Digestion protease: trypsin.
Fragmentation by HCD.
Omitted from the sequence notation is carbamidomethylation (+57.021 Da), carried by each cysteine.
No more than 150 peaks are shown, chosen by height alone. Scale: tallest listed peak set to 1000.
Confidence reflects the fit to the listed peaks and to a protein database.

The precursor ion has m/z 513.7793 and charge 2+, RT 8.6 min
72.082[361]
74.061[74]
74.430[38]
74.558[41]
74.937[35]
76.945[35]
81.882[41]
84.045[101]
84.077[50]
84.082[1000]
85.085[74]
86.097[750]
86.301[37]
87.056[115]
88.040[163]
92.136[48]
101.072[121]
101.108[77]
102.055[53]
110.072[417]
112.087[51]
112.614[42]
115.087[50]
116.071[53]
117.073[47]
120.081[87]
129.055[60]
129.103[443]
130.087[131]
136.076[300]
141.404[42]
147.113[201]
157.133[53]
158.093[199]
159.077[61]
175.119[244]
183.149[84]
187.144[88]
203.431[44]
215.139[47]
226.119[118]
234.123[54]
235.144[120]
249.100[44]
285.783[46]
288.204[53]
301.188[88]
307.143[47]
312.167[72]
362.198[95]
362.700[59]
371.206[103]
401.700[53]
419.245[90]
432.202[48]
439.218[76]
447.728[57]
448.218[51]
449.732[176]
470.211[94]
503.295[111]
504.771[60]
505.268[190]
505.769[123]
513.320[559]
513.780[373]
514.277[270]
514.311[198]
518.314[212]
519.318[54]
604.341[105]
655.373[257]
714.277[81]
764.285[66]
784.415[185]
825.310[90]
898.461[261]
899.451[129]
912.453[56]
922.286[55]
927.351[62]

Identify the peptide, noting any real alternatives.
KNEHVMIR
Certainty: 99%

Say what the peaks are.
- imm V, 72.08
- imm E-H2O, 84.05
- imm K-NH3, 84.08
- imm K-NH3 isotope, 85.09
- imm L/I, 86.10
- imm N, 87.06
- a(1), 101.11
- imm E, 102.06
- imm H, 110.07
- imm R-NH3, 112.09
- y(1)-NH3, 158.09
- y(1), 175.12
- b(2)-NH3, 226.12
- y(2), 288.20
- y(3), 419.25
- y(7)++, 449.73
- parent-H2O++, 504.77
- parent-NH3++, 505.27
- parent-NH3++ isotope, 505.77
- parent++, 513.78
- y(4), 518.31
- y(4) isotope, 519.32
- y(5), 655.37
- y(6), 784.42
- y(7), 898.46

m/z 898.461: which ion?
It is y(7) at m/z 898.461: the last 7 residues (NEHVMIR), charge 1+.

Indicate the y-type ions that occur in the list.
y1, y2, y3, y4, y5, y6 and y7.